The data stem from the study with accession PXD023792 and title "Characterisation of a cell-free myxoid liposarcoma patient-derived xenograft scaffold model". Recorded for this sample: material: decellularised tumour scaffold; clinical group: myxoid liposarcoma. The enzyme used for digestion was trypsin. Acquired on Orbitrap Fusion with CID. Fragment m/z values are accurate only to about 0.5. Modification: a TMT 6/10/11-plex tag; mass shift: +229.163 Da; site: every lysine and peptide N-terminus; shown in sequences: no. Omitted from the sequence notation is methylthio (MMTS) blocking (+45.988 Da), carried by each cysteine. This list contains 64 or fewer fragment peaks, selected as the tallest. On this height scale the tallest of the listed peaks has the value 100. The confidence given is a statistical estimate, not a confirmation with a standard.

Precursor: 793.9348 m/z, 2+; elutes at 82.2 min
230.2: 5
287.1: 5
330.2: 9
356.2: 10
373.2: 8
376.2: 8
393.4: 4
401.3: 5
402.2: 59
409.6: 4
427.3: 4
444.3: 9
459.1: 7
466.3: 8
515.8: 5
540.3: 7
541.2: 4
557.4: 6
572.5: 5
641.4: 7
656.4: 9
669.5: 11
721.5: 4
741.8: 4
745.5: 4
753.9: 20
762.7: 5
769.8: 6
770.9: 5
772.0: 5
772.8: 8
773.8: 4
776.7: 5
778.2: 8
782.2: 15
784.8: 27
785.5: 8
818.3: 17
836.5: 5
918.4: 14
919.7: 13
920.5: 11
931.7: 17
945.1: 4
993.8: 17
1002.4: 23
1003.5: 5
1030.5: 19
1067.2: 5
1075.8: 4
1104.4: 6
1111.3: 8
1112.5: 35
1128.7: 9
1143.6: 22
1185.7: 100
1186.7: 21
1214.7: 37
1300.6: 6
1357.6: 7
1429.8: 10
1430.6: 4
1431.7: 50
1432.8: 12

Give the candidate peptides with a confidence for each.
- GDGPICLVLAPTR | 99%

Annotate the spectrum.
{"b1": 287.1, "y3-NH3": 356.2, "y3": 373.2, "y7-H2O^2+": 376.2, "b2": 402.2, "y4-NH3": 427.3, "y4": 444.3, "y5-NH3": 540.3, "y5": 557.4, "a5": 641.4, "y6": 656.4, "b5": 669.5, "prec-H2O^2+": 784.8, "b6": 818.3, "y8": 918.4, "b8": 1030.5, "y10": 1128.7, "b9": 1143.6, "y11": 1185.7, "y11 13C": 1186.7, "b10": 1214.7, "y12": 1300.6}

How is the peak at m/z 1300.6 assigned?
Ion y12 is the peak at m/z 1300.6: the last 12 residues (DGPICLVLAPTR), charge 1+.